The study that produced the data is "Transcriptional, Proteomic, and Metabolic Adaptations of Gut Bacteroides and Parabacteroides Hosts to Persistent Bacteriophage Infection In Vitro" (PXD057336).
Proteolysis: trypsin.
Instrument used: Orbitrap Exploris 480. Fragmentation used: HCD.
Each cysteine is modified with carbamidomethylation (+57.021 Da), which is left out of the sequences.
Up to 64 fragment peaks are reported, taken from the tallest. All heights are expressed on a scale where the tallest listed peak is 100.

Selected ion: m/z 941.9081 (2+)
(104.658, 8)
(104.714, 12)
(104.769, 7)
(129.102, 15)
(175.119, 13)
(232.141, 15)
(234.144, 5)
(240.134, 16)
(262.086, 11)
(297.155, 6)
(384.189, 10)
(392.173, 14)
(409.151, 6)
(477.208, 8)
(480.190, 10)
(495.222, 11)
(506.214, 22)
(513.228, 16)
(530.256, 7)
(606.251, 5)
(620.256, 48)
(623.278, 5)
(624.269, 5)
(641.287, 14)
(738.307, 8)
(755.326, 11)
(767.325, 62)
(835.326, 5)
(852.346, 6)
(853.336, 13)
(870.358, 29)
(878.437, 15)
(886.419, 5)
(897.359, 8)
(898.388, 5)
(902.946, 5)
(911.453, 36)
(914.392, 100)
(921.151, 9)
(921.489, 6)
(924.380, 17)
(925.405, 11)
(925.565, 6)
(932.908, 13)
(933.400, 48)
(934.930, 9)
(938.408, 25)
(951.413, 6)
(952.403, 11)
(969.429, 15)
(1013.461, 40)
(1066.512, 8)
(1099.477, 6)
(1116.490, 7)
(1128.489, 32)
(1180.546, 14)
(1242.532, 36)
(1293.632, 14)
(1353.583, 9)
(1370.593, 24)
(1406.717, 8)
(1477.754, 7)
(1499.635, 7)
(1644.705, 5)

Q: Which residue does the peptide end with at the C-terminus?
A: R, arginine.

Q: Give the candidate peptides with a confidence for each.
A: (pyro)-QKGSEQNDVFFNNCGR (confidence 0.99)

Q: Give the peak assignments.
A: 175.119 y1, 232.141 y2, 392.173 y3, 506.214 y4, 620.256 y5, 767.325 y6, 914.392 y7, 1013.461 y8, 1128.489 y9, 1242.532 y10, 1370.593 y11, 1499.635 y12, 240.134 b2, 297.155 b3, 384.189 b4, 513.228 b5, 641.287 b6, 755.326 b7, 870.358 b8, 969.429 b9, 1116.490 b10, 897.359 y7-NH3, 495.222 b5-H2O, 623.278 b6-H2O, 738.307 b7-NH3, 852.346 b8-H2O, 853.336 b8-NH3, 951.413 b9-H2O, 952.403 b9-NH3, 1099.477 b10-NH3, 932.908 parent-H2O++, 933.400 parent-NH3++

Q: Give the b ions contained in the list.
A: b2, b3, b4, b5, b6, b7, b8, b9 and b10.

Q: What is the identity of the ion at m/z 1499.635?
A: The peak at m/z 1499.635 is y12: the last 12 residues (EQNDVFFNNCGR), charge 1+.

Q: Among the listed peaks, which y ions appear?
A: y1, y2, y3, y4, y5, y6, y7, y8, y9, y10, y11 and y12.